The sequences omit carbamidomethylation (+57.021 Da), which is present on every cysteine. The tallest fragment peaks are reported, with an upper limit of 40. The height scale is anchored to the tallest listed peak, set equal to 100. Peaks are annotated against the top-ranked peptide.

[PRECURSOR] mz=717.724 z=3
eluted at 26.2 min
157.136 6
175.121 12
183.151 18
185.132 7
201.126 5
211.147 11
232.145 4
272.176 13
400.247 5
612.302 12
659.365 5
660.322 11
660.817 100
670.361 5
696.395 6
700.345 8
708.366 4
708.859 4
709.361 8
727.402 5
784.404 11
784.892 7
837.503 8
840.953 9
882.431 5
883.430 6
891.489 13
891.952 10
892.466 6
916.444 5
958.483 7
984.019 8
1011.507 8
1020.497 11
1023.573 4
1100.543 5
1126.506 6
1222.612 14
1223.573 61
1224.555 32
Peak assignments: 837.503 y7; 1023.573 y9 +GE; 670.361 y12^2 +NMA; 784.404 y14^2 +DI; 840.953 y15^2 +L; 891.489 y16^2 +T; 984.019 y18^2 +GQ; 185.132 b2 +LA; 157.136 a2
Peptide candidates:
1. LAGQTLDINMAGEPKPDRPK 90%
Calculated monoisotopic mass: 2150.1154 Da; Intensity explained: 15%; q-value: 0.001; Protein's organism: Homo sapiens; Observed mass: 2150.150 Da; Specificity: one end was not made by the enzyme

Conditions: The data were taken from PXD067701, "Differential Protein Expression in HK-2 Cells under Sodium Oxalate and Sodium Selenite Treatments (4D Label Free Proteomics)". Species of origin: Homo sapiens. Sample conditions: strain: HK-2; material: cells; treatment: sodium oxalate. Digest: trypsin. The spectra come from Q Exactive, and fragmentation was by HCD.